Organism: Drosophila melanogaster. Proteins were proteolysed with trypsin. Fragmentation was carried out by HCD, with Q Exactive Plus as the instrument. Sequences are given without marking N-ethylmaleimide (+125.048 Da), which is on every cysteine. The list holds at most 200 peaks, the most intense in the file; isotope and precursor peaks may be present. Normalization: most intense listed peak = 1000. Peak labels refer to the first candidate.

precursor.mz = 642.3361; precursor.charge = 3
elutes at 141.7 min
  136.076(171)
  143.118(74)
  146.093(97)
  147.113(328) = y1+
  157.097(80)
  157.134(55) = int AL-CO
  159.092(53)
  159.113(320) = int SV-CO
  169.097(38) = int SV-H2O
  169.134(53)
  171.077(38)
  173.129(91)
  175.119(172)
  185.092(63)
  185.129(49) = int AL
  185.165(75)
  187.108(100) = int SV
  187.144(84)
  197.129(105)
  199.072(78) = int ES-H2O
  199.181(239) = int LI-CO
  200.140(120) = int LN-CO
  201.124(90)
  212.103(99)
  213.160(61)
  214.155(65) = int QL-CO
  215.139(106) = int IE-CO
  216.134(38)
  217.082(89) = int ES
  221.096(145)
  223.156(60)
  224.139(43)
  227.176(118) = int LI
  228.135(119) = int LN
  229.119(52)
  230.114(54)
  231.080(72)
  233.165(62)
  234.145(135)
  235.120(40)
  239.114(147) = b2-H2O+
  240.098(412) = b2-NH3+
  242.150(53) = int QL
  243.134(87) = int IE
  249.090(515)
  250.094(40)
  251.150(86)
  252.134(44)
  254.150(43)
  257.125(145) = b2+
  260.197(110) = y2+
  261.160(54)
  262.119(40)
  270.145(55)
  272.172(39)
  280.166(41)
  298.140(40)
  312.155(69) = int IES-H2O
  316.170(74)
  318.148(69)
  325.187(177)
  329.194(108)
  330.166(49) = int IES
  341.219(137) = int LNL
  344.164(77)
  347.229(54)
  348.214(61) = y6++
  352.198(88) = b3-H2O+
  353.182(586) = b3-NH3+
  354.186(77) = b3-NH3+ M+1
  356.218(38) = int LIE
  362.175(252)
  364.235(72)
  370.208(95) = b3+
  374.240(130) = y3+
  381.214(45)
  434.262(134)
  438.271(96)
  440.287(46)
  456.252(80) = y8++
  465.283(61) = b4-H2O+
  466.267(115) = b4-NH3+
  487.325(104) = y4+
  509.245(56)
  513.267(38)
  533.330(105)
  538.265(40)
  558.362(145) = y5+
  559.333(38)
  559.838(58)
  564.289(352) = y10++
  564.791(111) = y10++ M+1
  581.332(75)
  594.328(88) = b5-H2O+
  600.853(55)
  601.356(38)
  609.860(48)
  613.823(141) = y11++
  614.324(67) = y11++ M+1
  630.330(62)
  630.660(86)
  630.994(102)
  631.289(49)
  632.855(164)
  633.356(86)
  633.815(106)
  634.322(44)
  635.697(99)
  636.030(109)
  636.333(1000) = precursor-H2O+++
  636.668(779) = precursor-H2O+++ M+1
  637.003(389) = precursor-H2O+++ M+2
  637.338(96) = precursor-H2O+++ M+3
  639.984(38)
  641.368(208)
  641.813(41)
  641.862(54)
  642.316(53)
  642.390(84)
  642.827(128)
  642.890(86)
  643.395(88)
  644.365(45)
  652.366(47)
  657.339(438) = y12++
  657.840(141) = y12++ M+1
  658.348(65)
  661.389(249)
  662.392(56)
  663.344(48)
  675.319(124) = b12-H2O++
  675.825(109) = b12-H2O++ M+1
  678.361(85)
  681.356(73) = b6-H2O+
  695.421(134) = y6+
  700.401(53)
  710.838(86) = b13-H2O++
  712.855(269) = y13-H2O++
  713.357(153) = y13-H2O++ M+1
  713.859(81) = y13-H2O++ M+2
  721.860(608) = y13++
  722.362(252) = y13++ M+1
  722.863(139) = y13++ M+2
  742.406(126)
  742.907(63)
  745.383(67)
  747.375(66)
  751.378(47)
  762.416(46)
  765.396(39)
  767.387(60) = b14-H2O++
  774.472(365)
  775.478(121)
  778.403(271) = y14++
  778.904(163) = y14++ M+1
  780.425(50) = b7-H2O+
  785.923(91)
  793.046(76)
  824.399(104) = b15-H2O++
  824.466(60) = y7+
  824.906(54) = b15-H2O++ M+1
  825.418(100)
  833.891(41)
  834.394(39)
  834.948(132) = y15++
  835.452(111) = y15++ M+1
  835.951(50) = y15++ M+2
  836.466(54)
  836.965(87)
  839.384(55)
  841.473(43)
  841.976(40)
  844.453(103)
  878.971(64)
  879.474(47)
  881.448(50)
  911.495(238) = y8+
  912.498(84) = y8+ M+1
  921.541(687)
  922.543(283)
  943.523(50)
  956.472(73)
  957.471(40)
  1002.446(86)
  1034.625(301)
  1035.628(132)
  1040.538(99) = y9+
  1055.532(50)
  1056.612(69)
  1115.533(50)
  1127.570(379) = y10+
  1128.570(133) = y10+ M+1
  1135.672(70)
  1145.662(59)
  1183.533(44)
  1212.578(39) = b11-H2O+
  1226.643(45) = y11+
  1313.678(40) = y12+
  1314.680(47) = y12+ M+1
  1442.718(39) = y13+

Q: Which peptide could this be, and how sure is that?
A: QQLIESVSESEHALNLK
Match confidence: 0.99

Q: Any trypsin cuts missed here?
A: There are none.

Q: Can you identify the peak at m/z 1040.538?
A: The peak at m/z 1040.538 is y9+: the last 9 residues (ESEHALNLK), charge 1+.

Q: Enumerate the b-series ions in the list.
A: b2 and b3.

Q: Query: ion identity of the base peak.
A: The ion observed at m/z 636.333 is precursor-H2O+++. It represents the whole peptide after loss of water.